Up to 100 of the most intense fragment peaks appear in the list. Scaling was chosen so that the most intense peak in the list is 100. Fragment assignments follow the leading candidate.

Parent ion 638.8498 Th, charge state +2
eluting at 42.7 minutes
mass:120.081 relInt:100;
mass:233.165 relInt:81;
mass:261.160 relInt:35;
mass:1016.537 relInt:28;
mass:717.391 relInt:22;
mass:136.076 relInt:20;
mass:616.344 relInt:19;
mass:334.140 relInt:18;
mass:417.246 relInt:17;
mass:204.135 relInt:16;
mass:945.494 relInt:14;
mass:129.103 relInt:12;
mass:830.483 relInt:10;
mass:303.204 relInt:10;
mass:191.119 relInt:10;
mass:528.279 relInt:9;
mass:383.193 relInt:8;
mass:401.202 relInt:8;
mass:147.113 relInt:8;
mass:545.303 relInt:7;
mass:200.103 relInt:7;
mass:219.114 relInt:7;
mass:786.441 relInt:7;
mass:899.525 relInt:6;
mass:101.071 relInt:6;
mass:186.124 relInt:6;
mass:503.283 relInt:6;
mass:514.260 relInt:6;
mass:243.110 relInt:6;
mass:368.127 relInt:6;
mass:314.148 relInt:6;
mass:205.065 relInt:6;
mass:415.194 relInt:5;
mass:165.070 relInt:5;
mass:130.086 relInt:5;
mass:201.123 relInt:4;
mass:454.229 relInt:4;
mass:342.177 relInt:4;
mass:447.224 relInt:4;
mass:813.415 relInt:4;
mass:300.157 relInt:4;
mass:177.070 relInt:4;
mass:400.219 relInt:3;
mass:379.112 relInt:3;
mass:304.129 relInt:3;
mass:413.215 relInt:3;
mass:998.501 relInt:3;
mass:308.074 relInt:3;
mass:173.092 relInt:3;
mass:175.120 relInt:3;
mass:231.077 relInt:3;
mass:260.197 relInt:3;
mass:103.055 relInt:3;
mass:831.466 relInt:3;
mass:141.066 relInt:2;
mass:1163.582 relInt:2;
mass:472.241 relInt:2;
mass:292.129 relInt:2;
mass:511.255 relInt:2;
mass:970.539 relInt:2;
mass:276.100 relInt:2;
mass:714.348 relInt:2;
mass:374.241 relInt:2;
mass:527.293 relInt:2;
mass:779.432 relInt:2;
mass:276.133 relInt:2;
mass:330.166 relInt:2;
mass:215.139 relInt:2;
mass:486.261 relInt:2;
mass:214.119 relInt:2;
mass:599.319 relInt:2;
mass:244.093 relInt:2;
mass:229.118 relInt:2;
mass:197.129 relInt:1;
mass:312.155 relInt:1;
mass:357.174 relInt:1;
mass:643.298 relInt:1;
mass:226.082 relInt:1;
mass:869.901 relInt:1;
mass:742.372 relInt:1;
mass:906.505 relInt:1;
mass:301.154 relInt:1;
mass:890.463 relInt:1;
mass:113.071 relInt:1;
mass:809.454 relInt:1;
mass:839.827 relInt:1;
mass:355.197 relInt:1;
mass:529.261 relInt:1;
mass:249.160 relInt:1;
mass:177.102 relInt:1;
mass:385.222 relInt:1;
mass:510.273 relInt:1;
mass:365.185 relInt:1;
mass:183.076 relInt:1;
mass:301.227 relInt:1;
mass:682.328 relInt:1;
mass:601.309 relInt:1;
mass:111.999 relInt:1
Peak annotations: y1 at 147.113, y2 at 204.135, y3 at 303.204, y4 at 417.246, y5 at 545.303, y6 at 616.344, y7 at 717.391, y8 at 830.483, y9 at 945.494, y10 at 1016.537, b2 at 261.160, b4 at 447.224, y1-H2O at 129.103, y1-NH3 at 130.086, y2-H2O at 186.124, y4-NH3 at 400.219, y5-NH3 at 528.279, y6-NH3 at 599.319, a2 at 233.165, int(TA) at 173.092, int(FA-CO) at 191.119, int(LT-H2O) at 197.129, int(AQ) at 200.103, int(DL-CO) at 201.123, int(NV) at 214.119, int(LT) at 215.139, int(FA) at 219.114, int(DL) at 229.118, int(QN) at 243.110, int(ADL) at 300.157, int(TAQ) at 301.154, int(DLT-H2O) at 312.155, int(AQN) at 314.148, int(DLT) at 330.166, int(FAD) at 334.140, int(QNV) at 342.177, int(ADLT) at 401.202, int(AQNV) at 413.215, int(TAQN) at 415.194, Imm-Q at 101.071, Imm-F at 120.081
Proposed peptides: {"IFADLTAQNVGK": 0.99}
Mods: none; Formula: C57H93N15O18; Precursor mass error: +2.1 ppm; Explained intensity: 76%; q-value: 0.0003; Protein match: Protein translocase subunit SecD (secD, S5ZWP1)
Apparently also in the isolation window: M(ox)GYQYIENLK [z=2] - b2 at 205.065, y2 at 260.197, b3 at 368.127, y3 at 374.241, y4 at 503.283, y6 at 779.432

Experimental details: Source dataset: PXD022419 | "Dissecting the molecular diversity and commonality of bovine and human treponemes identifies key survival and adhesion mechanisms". Sample details: organism: Treponema pedis; material: cell pellet. The peptides come from proteins digested with trypsin. For these measurements the instrument was Q Exactive.